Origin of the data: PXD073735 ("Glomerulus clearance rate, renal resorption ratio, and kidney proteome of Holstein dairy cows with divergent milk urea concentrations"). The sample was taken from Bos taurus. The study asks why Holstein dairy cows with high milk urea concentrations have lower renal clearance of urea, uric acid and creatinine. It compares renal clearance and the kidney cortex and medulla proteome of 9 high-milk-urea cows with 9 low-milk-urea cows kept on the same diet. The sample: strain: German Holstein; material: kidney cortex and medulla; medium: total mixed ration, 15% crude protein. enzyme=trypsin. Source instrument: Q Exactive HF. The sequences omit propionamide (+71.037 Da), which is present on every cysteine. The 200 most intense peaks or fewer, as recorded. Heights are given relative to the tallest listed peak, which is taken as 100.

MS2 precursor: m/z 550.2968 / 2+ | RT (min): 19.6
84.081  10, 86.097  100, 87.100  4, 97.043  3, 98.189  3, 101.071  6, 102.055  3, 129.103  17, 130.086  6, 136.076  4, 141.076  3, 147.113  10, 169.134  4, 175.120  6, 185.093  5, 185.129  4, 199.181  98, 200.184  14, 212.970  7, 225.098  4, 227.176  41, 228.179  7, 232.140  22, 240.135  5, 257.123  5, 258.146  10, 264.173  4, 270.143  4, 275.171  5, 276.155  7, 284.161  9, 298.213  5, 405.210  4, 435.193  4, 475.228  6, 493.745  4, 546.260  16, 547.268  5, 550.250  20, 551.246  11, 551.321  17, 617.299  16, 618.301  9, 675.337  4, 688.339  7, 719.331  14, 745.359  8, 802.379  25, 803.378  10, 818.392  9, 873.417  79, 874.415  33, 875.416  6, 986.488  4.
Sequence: IIAGGAAAQDGR [0.99]
Formula: C45H78N16O16
Monoisotopic mass: 1098.5782 Da
Precursor mass error: +0.8 ppm
Bonds covered: 9 of 11
From protein: Disks large homolog 1 (DLG1, A0A3Q1MC76)
Measured neutral mass: 1098.579 Da
Order not shown by the fragments: Q9-D10
Fragment assignments:
immonium L/I	86.097
a2	199.181
y10	873.417
b2	227.176
y10 iso1	874.415
y9	802.379
y2	232.140
y5	546.260
y6	617.299
a2 iso1	200.184
y9 iso1	803.378
y6 iso1	618.301
y8	745.359
b2 iso1	228.179
y7	688.339
y10 iso2	875.416
y4	475.228
immonium Q	101.071
y1	175.120
AGGA internal	257.123
b3	298.213
y5 iso1	547.268
IA internal	185.129
immonium L/I iso1	87.100